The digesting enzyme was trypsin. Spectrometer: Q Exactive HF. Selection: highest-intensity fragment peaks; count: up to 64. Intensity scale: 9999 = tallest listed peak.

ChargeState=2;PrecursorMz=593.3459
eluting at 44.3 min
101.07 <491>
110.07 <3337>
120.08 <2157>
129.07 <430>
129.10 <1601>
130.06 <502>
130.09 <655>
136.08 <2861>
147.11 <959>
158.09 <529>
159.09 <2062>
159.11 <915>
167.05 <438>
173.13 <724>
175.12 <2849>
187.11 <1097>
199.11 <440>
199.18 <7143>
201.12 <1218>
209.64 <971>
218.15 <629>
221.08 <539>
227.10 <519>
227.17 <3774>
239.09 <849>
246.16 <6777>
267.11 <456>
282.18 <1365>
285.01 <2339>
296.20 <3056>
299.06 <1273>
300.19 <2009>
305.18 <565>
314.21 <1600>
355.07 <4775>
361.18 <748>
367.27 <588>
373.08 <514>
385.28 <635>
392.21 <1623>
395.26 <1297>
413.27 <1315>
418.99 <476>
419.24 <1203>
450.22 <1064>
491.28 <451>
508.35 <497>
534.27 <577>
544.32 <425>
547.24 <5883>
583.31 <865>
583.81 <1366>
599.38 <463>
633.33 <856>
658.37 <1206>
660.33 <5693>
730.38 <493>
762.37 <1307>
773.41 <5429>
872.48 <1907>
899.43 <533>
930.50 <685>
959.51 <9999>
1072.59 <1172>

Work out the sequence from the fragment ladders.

A precursor at m/z 593.3459 with charge 2+ means a neutral mass of 1184.677 Da.

Starting from water plus a proton (19.018), the y series reads from the C-terminus:
y1 175.12: +156.10 = R
y2 246.16: +71.04 = A
y3 361.18: +115.02 = D
y(n) 547.24: +186.06 = a gap, perhaps W, or A + D, or E + G
y(n) 660.33: +113.09 = L/I
y(n) 773.41: +113.08 = L/I
y(n) 872.48: +99.07 = V
y(n) 959.51: +87.03 = S
y(n) 1072.59: +113.08 = L/I
MH+ - last y ion: 113.09 = L/I

In the b series, reading runs from the N-terminus and begins at a proton (1.007):
b2 227.17: +226.16 = perhaps L/I + L/I
b3 314.21: +87.04 = S
b4 413.27: +99.06 = V

These singly charged ions give only part of the sequence: LLSVLL(186.06 Da)DAR. L stands for leucine or isoleucine, which have the same mass.

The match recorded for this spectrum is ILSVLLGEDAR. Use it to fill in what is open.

GE weighs 186.064, for the gap of 186.06.
The peptide's calculated mass is 1184.676 Da.

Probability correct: 99%
Labelled peaks: {"175.12": "y1 +R", "246.16": "y2 +A", "361.18": "y3 +D", "547.24": "y5 +GE", "660.33": "y6 +L", "773.41": "y7 +L", "872.48": "y8 +V", "959.51": "y9 +S", "1072.59": "y10 +L", "227.17": "b2 +IL", "314.21": "b3 +S", "413.27": "b4 +V", "158.09": "y1-NH3", "296.20": "b3-H2O", "395.26": "b4-H2O", "508.35": "b5-H2O", "199.18": "a2", "385.28": "a4", "159.11": "int(SV-CO)", "173.13": "int(LS-CO)", "187.11": "int(SV)", "201.12": "int(LS)", "282.18": "int(LSV-H2O)", "300.19": "int(LSV)"}